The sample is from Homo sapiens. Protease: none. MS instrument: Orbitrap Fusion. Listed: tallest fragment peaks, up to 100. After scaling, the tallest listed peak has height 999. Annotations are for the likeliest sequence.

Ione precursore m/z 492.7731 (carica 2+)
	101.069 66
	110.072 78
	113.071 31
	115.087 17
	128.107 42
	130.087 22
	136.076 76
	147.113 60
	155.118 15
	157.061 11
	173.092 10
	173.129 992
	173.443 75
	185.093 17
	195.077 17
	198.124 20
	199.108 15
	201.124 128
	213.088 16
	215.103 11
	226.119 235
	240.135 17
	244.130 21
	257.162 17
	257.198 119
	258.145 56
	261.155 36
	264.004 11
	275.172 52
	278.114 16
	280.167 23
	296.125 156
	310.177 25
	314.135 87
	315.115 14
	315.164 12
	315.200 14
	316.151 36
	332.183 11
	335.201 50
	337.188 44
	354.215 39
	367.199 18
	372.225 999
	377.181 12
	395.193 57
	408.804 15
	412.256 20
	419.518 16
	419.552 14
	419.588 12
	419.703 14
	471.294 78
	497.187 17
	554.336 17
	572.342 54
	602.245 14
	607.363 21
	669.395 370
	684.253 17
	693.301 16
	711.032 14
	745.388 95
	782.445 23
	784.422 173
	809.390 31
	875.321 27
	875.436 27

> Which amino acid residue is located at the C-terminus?
Lysine [K].

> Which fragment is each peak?
- y1 +K, 147.11
- y2 +Q, 275.17
- y3 +P, 372.23
- y4 +V, 471.29
- y5 +T, 572.34
- y6 +P, 669.40
- y6++, 335.20
- y7 +D, 784.42
- b2 +TV, 201.12
- b3 +D, 316.15
- y1-NH3, 130.09
- y2-H2O, 257.16
- y2-NH3, 258.15
- y3-H2O, 354.22
- y5-H2O, 554.34
- b4-H2O, 395.19
- a2, 173.13
- int(DP-CO), 185.09
- int(PQ-CO), 198.12
- int(PT), 199.11
- int(DP), 213.09
- int(VD), 215.10
- int(PQ), 226.12
- int(DPT-H2O), 296.13
- int(DPT), 314.14

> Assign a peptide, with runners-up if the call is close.
TVDPTVPQK (0.99)